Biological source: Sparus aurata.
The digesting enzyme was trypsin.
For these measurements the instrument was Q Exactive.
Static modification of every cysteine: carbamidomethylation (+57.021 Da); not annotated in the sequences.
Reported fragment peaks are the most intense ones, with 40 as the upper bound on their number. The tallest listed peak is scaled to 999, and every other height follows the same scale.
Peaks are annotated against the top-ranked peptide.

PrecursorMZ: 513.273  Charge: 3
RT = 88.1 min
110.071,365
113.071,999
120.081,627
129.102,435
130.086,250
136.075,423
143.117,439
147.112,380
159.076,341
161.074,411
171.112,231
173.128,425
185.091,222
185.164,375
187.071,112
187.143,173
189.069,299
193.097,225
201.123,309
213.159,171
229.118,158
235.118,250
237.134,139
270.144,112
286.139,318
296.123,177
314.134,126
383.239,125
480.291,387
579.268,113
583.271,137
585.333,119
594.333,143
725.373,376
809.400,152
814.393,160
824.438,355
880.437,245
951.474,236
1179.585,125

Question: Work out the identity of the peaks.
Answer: imm. H at 110.071 | y1-18 at 129.102 | y1-17 at 130.086 | y1 at 147.112 | a2 at 185.091 | a3 at 286.139 | b3-18 at 296.123 | b3 at 314.134 | y3 at 383.239 | y4 at 480.291 | b6-18 at 583.271 | y5 at 594.333 | y6 at 725.373 | y7 at 824.438

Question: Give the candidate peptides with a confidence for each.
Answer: DPTLSSIVMNPHVK [99%]
Looks chimeric with: GMAVDLAAFEEEKK, 3+, precursor 513.26. Ions: b2 at 189.069 | y6 at 809.400 | y7 at 880.437 | y8 at 951.474 | y10 at 1179.585